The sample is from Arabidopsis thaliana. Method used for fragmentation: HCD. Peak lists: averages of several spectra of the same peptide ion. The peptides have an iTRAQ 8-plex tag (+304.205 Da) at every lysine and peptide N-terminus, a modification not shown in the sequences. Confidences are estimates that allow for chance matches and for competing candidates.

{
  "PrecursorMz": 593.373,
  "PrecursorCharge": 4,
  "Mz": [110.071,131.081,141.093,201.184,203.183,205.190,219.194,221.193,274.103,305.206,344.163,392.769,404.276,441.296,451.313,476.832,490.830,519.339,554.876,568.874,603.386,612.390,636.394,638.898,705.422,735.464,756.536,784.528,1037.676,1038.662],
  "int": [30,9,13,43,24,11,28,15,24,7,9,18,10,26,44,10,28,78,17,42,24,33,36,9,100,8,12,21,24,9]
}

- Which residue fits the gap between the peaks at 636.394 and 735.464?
  The gap is 99.070, which matches valine (V), residue mass 99.068.

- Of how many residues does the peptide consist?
  Peptide length = 17 residues.

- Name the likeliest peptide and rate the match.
  LRPIPVGVSADLLVGQK
How sure: 0.99
Lower-ranked matches: none

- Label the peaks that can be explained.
  274.103 internal SAD, 305.206 whole tag, 392.769 b4++, 441.296 b5++, 451.313 y1+, 490.830 b6++, 519.339 b7++, 568.874 b8++, 603.386 b9-H2O++, 612.390 b9++, 636.394 y3+, 638.898 b10-H2O++, 705.422 b11++, 735.464 y4+, 756.536 a4+, 784.528 b4+, 1037.676 b7+, 1038.662 b7+ M+1

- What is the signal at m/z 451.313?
  m/z 451.313 is assigned as y1+, that is, the last residue (K), charge 1+.

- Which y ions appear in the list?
  y1, y3 and y4.